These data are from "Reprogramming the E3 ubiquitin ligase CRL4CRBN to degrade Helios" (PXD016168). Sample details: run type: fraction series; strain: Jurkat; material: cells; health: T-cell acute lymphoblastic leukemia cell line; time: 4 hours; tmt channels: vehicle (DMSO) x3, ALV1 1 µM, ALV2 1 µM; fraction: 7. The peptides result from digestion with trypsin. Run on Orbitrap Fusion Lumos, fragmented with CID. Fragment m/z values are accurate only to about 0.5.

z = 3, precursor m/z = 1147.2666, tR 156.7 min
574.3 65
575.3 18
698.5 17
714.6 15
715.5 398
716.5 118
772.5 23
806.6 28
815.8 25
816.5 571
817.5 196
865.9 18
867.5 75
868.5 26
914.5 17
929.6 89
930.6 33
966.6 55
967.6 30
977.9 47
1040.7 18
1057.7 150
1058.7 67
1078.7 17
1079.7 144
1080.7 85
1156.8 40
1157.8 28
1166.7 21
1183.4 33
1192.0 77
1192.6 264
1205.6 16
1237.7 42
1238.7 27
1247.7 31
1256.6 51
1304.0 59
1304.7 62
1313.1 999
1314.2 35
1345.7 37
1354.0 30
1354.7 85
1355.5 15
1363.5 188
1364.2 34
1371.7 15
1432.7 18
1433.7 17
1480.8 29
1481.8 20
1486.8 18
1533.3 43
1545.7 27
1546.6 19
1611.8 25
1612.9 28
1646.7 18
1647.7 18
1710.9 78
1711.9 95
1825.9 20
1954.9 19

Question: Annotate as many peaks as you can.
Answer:
715.5,y4
816.5,y5
929.6,y6
1057.7,y7
1156.8,y8
1486.8,y11
574.3,b3
867.5,b6
966.6,b7
1079.7,b8
1166.7,b9
1480.8,b12
1611.8,b13
806.6,b13^2
1710.9,b14
1192.0,b20^2
1313.1,b22^2
1363.5,b23^2
1711.9,y13-18
575.3,b3 M+1
716.5,y4 M+1
817.5,y5 M+1
868.5,b6 M+1
930.6,y6 M+1
967.6,b7 M+1
1058.7,y7 M+1
1080.7,b8 M+1
1157.8,y8 M+1
1481.8,b12 M+1
1612.9,b13 M+1

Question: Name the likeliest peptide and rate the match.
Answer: (tmt)-ENTPPVVISADQMVNEDSQVQITPNQK(tmt)
Probability correct: 99%

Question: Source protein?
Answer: Telomere-associated protein RIF1 (RIF1, Q5UIP0), residues 1386 to 1412.

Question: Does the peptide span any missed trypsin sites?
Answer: There are none.